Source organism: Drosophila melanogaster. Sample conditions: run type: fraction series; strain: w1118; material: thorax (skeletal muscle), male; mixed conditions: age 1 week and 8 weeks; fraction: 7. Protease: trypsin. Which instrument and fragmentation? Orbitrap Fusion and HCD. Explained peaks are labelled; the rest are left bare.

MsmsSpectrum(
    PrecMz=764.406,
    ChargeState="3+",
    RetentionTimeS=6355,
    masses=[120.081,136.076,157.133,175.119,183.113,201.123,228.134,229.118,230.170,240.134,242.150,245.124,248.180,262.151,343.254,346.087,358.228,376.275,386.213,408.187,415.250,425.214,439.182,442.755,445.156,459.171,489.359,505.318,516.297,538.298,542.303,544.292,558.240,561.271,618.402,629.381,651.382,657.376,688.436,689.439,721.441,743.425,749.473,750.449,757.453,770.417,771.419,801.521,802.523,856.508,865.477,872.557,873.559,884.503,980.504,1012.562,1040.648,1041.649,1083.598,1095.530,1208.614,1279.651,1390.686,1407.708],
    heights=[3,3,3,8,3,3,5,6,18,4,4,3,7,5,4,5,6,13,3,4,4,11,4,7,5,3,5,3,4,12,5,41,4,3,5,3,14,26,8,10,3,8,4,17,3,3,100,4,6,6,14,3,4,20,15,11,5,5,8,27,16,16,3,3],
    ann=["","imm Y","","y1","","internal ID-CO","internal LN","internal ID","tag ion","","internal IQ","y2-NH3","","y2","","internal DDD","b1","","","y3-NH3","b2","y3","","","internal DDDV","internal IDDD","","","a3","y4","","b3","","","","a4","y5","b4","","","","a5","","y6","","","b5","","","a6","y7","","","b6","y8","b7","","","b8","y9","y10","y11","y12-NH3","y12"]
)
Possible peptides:
#1 (+229.16)-QGELNIQAIDDDVIIYSR	0.99
PTMs: a TMT 6/10/11-plex tag on the N-terminus
Chemical formula: C97[13C]4H164N25[15N]O34
Monoisotopic mass: 2290.2008 Da
Explained intensity: 77%
Bond coverage: 17 of 17
Protein match: Maltase A1 (Mal-A1, P07190)
Protein positions: 492-509
Protein's organism: Drosophila melanogaster
Neutral mass: 2290.196 Da